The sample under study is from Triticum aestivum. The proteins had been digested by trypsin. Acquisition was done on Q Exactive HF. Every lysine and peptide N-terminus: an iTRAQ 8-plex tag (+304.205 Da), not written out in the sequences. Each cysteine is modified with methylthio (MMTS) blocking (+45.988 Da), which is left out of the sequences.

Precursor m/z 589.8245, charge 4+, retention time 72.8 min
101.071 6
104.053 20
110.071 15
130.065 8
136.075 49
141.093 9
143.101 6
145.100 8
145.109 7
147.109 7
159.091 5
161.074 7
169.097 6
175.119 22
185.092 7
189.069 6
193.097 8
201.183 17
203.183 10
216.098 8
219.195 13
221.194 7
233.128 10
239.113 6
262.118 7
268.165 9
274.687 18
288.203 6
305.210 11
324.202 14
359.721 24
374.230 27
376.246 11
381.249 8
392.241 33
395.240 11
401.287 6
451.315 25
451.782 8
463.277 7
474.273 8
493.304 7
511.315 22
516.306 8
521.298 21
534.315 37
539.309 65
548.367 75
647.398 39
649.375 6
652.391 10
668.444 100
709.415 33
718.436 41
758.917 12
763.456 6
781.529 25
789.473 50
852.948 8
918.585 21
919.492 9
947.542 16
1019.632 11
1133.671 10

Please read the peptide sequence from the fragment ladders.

The neutral mass is 2355.269 Da for the 4+ precursor at m/z 589.8245.

y-ion ladder, read starting at the C-terminus, from H2O plus a proton (19.018):
y1 175.119: +156.101 = R
y2 288.203: +113.084 = L/I
y3 401.287: +113.084 = L/I
y ion 668.444: +267.157 = residues not identified by this step
y ion 781.529: +113.085 = L/I
y ion 918.585: +137.056 = H
y ion 1019.632: +101.047 = T
y ion 1133.671: +114.039 = N
MH+ - last y ion: 1222.61 = residues not identified by this step

Take a proton (1.007) as the start and read the b series from the N-terminus:
b1 392.241: +391.234 = S with the terminal +304.21
b2 539.309: +147.068 = F
b3 652.391: +113.082 = L/I
b4 709.415: +57.024 = G

Given the precursor mass, the b ion at 709.415 and the y ion at 1133.671 break bonds that are 514.20 apart: residues not identified by this step

Reading, N- to C-terminus: SFLG[gap 514.20]NTHL[gap 267.157]LLR (unresolved stretches are given as masses). Each L may be isoleucine.

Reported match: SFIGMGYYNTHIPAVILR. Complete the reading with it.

514.20: MGYY, 514.189 by calculation
267.157: PAV, 267.158 by calculation
Whole peptide: calculated 2355.272 Da, measured 2355.269.

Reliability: 99%
Marked peaks:
- 175.119: y1
- 288.203: y2
- 401.287: y3
- 668.444: y6
- 781.529: y7
- 918.585: y8
- 1019.632: y9
- 1133.671: y10
- 758.917: y13^2
- 852.948: y15^2
- 392.241: b1
- 539.309: b2
- 652.391: b3
- 709.415: b4
- 521.298: b2-H2O
- 511.315: a2
- 161.074: internal GM-CO
- 169.097: internal PA
- 189.069: internal GM
- 216.098: internal NT
- 239.113: internal TH
- 268.165: internal PAV
- 381.249: internal IPAV
- 104.053: Imm-M
- 110.071: Imm-H
- 136.075: Imm-Y
- 305.210: intact tag